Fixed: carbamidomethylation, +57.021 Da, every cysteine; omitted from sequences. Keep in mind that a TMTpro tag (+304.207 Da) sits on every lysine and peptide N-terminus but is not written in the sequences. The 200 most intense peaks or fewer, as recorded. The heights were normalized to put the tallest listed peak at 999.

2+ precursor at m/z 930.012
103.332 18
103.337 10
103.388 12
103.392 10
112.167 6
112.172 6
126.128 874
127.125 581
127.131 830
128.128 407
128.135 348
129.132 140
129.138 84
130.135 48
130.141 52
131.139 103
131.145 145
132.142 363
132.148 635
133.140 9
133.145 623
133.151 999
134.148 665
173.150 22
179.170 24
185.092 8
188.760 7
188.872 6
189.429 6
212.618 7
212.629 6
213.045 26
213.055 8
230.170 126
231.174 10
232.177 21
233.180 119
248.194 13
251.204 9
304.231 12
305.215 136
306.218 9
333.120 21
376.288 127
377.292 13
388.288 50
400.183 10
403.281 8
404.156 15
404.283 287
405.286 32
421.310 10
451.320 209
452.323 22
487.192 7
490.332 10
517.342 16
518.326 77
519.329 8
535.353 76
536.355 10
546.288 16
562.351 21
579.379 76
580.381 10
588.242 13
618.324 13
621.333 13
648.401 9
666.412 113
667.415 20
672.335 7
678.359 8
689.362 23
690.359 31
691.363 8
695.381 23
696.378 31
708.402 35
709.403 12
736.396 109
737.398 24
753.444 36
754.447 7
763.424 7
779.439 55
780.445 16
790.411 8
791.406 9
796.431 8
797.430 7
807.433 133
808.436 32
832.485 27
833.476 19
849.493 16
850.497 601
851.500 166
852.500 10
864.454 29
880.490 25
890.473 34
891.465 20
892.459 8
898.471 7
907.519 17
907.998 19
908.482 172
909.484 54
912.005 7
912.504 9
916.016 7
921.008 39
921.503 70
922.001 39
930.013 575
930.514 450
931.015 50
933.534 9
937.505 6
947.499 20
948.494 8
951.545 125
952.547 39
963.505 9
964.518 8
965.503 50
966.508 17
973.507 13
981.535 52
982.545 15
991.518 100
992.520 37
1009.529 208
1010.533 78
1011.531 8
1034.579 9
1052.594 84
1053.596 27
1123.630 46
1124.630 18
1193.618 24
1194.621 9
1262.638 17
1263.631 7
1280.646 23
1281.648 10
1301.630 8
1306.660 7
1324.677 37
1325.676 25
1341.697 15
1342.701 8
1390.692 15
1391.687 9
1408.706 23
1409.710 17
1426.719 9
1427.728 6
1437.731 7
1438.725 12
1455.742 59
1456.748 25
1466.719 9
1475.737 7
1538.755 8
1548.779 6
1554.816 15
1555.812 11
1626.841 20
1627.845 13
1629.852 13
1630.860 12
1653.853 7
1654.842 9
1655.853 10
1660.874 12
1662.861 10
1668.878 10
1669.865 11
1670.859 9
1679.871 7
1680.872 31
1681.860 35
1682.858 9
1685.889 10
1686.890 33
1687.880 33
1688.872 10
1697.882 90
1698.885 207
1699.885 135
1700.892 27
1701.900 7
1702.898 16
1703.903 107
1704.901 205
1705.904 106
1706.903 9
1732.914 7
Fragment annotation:
451.320,y1
579.379,y2
666.412,y3
753.444,y4
850.497,y5
951.545,y6
1052.594,y7
1123.630,y8
1341.697,y9
1455.742,y10
404.283,b1
518.326,b2
736.396,b3
807.433,b4
908.482,b5
1009.529,b6
1193.618,b8
1280.646,b9
1408.706,b10
562.351,y2-NH3
648.401,y3-H2O
832.485,y5-H2O
833.476,y5-NH3
933.534,y6-H2O
1034.579,y7-H2O
1324.677,y9-NH3
1437.731,y10-H2O
1438.725,y10-NH3
790.411,b4-NH3
890.473,b5-H2O
991.518,b6-H2O
1262.638,b9-H2O
1390.692,b10-H2O
376.288,a1
490.332,a2
708.402,a3
779.439,a4
880.490,a5
981.535,a6
921.008,prec-H2O++
921.503,prec-NH3++
930.013,prec++
185.092,internal PS
333.120,internal NW[Dioxidation]
400.183,internal PSSQ
404.156,internal NW[Dioxidation]A
305.215,whole tag
126.128,tag reporter
127.125,tag reporter
127.131,tag reporter
128.128,tag reporter
128.135,tag reporter
129.132,tag reporter
129.138,tag reporter
130.135,tag reporter
130.141,tag reporter
131.139,tag reporter
131.145,tag reporter
132.142,tag reporter
132.148,tag reporter
133.140,tag reporter
133.145,tag reporter
133.151,tag reporter
134.148,tag reporter
306.218,whole tag M+1
377.292,a1 M+1
405.286,b1 M+1
452.323,y1 M+1
519.329,b2 M+1
580.381,y2 M+1
667.415,y3 M+1
709.403,a3 M+1
737.398,b3 M+1
754.447,y4 M+1
780.445,a4 M+1
808.436,b4 M+1
851.500,y5 M+1
852.500,y5 M+2
909.484,b5 M+1
922.001,prec-NH3++ M+1
930.514,prec++ M+1
931.015,prec++ M+2
952.547,y6 M+1
982.545,a6 M+1
992.520,b6-H2O M+1
1010.533,b6 M+1
1011.531,b6 M+2
1053.596,y7 M+1
1124.630,y8 M+1
1194.621,b8 M+1
1263.631,b9-H2O M+1
1281.648,b9 M+1
1325.676,y9-NH3 M+1
1342.701,y9 M+1
1391.687,b10-H2O M+1
1409.710,b10 M+1
1456.748,y10 M+1
Leading candidate: VNW[Dioxidation]ATTPSSQK - 0.90
Theoretical neutral mass: 1858.0082 Da; Intensity explained: 83%; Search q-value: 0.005; Order taken from the database: none

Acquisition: The sample comes from Homo sapiens. Thermal proteome profiling of 20 childhood B cell precursor acute lymphoblastic leukemia cell lines was used to detect functional proteoform groups from peptide melting curves and to link proteoform thermal stability to drug sensitivity. Each TMTpro 16-plex set combines eight heating temperatures (41–63 °C) of two cell lines and was deeply fractionated by HiRIEF before LC-MS/MS. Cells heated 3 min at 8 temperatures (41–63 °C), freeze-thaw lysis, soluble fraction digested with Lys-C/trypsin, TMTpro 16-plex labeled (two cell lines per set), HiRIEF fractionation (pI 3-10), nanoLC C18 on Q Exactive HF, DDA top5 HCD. The sample: material: cells; health: childhood B cell precursor acute lymphoblastic leukemia; extract: soluble protein after heat treatment; fraction: 56. The peptides result from digestion with trypsin. Measured on Q Exactive HF (HCD).